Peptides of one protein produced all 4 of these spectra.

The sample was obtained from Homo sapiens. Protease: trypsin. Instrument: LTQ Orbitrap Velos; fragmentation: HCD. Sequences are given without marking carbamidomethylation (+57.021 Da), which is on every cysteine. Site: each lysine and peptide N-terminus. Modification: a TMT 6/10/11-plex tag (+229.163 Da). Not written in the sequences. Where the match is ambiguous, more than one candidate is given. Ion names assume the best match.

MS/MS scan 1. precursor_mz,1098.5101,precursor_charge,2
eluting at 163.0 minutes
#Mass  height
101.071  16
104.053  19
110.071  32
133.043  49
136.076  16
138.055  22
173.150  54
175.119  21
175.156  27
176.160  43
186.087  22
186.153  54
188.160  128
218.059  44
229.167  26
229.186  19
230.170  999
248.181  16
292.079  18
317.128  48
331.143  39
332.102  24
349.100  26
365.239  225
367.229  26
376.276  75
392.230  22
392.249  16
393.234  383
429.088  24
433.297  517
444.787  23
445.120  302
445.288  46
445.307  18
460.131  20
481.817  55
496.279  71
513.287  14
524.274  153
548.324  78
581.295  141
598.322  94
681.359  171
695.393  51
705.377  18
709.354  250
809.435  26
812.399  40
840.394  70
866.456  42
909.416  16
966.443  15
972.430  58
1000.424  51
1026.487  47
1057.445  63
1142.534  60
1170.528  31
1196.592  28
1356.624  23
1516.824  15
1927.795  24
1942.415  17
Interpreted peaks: 376.276 y1 | 433.297 y2 | 548.324 y3 | 695.393 y4 | 809.435 y5 | 866.456 y6 | 1026.487 y7 | 1196.592 y9 | 1356.624 y10 | 393.234 b1 | 524.274 b2 | 581.295 b3 | 709.354 b4 | 840.394 b5 | 1000.424 b6 | 1057.445 b7 | 1170.528 b8 | 365.239 a1 | 496.279 a2 | 681.359 a4 | 812.399 a5 | 972.430 a6 | 1142.534 a8 | 186.087 internal GQ | 218.059 internal CG | 292.079 internal MC | 317.128 internal MGQ | 331.143 internal CGL | 332.102 internal CGN | 349.100 internal MCG | 101.071 imm. Q | 104.053 imm. M | 133.043 imm. C(cam) | 136.076 imm. Y | 230.170 whole tag
Ranked matches:
#1 YMGQMCGLCGNFDGK, probability 0.99

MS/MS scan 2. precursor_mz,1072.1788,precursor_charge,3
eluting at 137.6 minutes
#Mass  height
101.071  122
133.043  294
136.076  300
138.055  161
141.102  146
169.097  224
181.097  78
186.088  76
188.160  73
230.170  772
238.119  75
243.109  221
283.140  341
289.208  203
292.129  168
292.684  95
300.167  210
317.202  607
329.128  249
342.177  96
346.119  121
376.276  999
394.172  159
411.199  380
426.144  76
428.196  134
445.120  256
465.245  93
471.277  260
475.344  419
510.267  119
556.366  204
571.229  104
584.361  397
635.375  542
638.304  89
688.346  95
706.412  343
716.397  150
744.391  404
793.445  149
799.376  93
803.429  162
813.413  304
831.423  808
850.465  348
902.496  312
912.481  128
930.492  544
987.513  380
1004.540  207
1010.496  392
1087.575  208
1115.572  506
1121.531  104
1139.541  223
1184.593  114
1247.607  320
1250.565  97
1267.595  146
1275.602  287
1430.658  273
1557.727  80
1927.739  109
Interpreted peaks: 376.276 y1 | 475.344 y2 | 635.375 y3 | 706.412 y4 | 793.445 y5 | 850.465 y6 | 1010.496 y7 | 1139.541 y8 | 1267.595 y9 | 1430.658 y10 | 317.202 b1 | 471.277 b3 | 584.361 b4 | 744.391 b5 | 831.423 b6 | 930.492 b7 | 987.513 b8 | 1115.572 b9 | 1275.602 b10 | 1557.727 b13 | 1121.531 y8-H2O | 1250.565 y9-NH3 | 813.413 b6-H2O | 912.481 b7-H2O | 289.208 a1 | 556.366 a4 | 716.397 a5 | 803.429 a6 | 902.496 a7 | 1087.575 a9 | 1247.607 a10 | 141.102 internal PA-CO | 169.097 internal PA | 186.088 internal GQ | 243.109 internal NQ | 283.140 internal PAN | 292.129 internal YQ | 329.128 internal CPA | 342.177 internal NQV | 346.119 internal GQC | 411.199 internal PANQ | 428.196 internal PGLC | 510.267 internal PANQV | 101.071 imm. Q | 133.043 imm. C(cam) | 136.076 imm. Y | 230.170 whole tag
Ranked matches:
#1 SPGLCSVGQCPANQVYQECGSACVK, probability 0.99

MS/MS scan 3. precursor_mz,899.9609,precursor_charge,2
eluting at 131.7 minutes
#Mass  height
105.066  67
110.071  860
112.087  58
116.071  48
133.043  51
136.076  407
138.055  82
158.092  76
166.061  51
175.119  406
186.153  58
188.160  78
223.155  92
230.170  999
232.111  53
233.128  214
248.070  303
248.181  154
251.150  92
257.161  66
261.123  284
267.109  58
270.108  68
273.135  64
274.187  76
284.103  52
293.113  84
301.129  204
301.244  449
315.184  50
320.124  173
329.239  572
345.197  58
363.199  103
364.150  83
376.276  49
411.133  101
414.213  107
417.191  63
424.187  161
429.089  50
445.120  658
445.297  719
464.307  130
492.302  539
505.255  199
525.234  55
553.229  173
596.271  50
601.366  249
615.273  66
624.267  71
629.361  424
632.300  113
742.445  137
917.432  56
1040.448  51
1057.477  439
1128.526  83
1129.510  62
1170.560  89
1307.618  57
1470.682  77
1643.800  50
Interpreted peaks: 175.119 y1 | 274.187 y2 | 505.255 y4 | 1057.477 y8 | 1170.560 y9 | 1307.618 y10 | 1470.682 y11 | 329.239 b1 | 492.302 b2 | 629.361 b3 | 742.445 b4 | 158.092 y1-NH3 | 257.161 y2-NH3 | 417.191 y3-NH3 | 1040.448 y8-NH3 | 301.244 a1 | 464.307 a2 | 601.366 a3 | 223.155 internal HL-CO | 233.128 internal PY-CO | 251.150 internal HL | 261.123 internal PY | 273.135 internal YH-CO | 293.113 internal YE | 301.129 internal YH | 364.150 internal YEA | 414.213 internal YHL | 424.187 internal PYY | 553.229 internal PYYE | 624.267 internal PYYEA | 110.071 imm. H | 112.087 imm. R-NH3 | 133.043 imm. C(cam) | 136.076 imm. Y | 230.170 whole tag
Ranked matches:
#1 VYHLPYYEACVR, probability 0.99

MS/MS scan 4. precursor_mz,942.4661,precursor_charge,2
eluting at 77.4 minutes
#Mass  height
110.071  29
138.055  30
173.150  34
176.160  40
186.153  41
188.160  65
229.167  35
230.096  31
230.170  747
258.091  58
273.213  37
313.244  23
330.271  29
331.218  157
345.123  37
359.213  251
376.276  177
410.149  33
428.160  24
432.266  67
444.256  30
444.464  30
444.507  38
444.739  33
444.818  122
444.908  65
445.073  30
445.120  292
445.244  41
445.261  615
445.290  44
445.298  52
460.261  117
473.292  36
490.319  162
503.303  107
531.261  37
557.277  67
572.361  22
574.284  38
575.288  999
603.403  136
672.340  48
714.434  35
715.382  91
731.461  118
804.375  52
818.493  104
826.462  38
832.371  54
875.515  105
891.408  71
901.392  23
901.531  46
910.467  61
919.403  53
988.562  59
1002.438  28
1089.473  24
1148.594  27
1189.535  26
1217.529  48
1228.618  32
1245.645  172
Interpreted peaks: 376.276 y1 | 490.319 y2 | 603.403 y3 | 731.461 y4 | 818.493 y5 | 359.213 b1 | 460.261 b2 | 575.288 b3 | 672.340 b4 | 832.371 b5 | 919.403 b6 | 473.292 y2-NH3 | 714.434 y4-NH3 | 901.531 y6-CH4SO | 988.562 y7-CH4SO | 1148.594 y8-CH4SO | 1245.645 y9-CH4SO | 557.277 b3-H2O | 901.392 b6-H2O | 1002.438 b7-CH4SO | 1089.473 b8-CH4SO | 1217.529 b9-CH4SO | 331.218 a1 | 432.266 a2 | 804.375 a5 | 891.408 a6 | 910.467 parent-CH4SO 2+ | 230.096 internal PC-CO | 258.091 internal PC | 345.123 internal PCS | 230.170 whole tag
Ranked matches:
#1 ETDPCSM[Oxidation]SQLNK, probability 0.99

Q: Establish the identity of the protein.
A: Mucin-6 (MUC6, Q6W4X9).